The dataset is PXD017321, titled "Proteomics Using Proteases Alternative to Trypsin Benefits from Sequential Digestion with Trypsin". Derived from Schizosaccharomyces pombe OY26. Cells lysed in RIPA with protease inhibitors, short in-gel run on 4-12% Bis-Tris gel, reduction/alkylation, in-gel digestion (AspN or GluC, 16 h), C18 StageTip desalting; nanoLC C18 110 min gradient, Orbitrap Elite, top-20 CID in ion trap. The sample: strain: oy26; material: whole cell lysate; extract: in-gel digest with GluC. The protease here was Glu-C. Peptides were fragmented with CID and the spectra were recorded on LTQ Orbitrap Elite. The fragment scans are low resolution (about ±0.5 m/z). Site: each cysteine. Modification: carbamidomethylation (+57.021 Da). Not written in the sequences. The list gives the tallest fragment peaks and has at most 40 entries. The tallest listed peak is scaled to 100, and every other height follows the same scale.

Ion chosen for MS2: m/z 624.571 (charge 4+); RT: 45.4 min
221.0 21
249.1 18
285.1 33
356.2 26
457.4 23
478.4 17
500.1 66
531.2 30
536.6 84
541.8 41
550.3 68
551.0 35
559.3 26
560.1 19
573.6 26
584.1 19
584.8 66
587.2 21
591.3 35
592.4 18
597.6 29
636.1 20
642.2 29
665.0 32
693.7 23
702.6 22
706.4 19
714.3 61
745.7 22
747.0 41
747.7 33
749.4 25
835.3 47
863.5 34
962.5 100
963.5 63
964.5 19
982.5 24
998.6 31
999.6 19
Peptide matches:
#1 AGKVTGKGKTAVDDGKFEDLSEKD [high, 99%]
Modifications: none; Formula: C106H175N29O40; Theoretical neutral mass: 2494.2551 Da; Intensity explained: 34%; Bond coverage: 11 of 23; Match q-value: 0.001; Source protein: mRNA export factor elf1 (elf1, O14134); Position in protein: 982-1005; Protein's organism: Schizosaccharomyces pombe; Neutral mass: 2494.255 Da; Specificity: one end was not made by the enzyme; Stretches of unproven order: A1-K3, G6-V12, K16-F17, L20-S21, K23-D24
Annotated peaks: b4 (356.2) | b5 (457.4) | b12^2 (550.3) | y5 (591.3) | b18^3 (597.6) | b7 or y11^2 (642.2) | b14^2 (665.0) | b15^2 (693.7) | b21^3 (702.6) | y6 (706.4) | y20^3 (714.3) | b22^3 (745.7) | y21^3 (747.0) | y7 (835.3)